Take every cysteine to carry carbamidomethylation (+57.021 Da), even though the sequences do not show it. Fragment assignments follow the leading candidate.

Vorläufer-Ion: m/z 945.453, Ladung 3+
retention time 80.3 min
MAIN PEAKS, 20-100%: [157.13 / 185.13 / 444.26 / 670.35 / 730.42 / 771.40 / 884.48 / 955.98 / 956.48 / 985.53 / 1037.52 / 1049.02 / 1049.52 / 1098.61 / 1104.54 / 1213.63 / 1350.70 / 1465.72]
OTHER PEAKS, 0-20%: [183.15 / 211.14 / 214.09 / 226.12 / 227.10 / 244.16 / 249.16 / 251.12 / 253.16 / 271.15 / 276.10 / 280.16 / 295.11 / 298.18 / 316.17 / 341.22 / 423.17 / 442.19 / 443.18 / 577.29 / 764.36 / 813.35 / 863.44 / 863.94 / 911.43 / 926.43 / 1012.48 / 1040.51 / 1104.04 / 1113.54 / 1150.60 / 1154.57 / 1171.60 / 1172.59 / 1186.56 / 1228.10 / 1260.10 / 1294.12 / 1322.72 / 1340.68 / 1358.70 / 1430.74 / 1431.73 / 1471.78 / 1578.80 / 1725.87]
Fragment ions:
* 444.26 = y(4)
* 670.35 = y(6)
* 771.40 = y(7)
* 884.48 = y(8)
* 985.53 = y(9)
* 1098.61 = y(10)
* 1213.63 = y(11)
* 1350.70 = y(12)
* 1465.72 = y(13)
* 1578.80 = y(14)
* 1725.87 = y(15)
* 863.44 = y(15)++
* 955.98 = y(17)++
* 1049.02 = y(18)++
* 1186.56 = y(20)++
* 1260.10 = y(21)++
* 185.13 = b(2)
* 316.17 = b(3)
* 1040.51 = y(18)-NH3++
* 1104.04 = y(19)-H2O++
* 1104.54 = y(19)-NH3++
* 1154.57 = y(20)-CH4SO++
* 1228.10 = y(21)-CH4SO++
* 157.13 = a(2)
* 227.10 = int PE
* 276.10 = int M(ox)Q
* 295.11 = int FM(ox)
* 423.17 = int FM(ox)Q
* 863.94 = y(15)++ M+1
* 956.48 = y(17)++ M+1
* 1049.52 = y(18)++ M+1
ID: ALMFM(ox)QWGQFLDHDITLTPEPATR, probability 0.99
Elemental formula: C128H192N32O37S2 | Calculated monoisotopic mass: 2833.3568 Da | Explained intensity: 67% | Bond coverage: 16 of 23 | Protein: Myeloperoxidase (Mpo, P11247) | Protein positions: 223-246 | Species: Mus musculus

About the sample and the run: Source species: Mus musculus. The study asks how the Rac-GEF Tiam1 controls neutrophil adhesion, migration and effector responses. Proteins binding nucleotide-free GST-Rac1-G15A were pulled down from fMLP-stimulated wild type and Tiam1 knockout mouse neutrophils and identified by mass spectrometry. Protein cleavage by trypsin. Tandem mass spectra were obtained on Orbitrap Fusion Lumos by means of HCD fragmentation.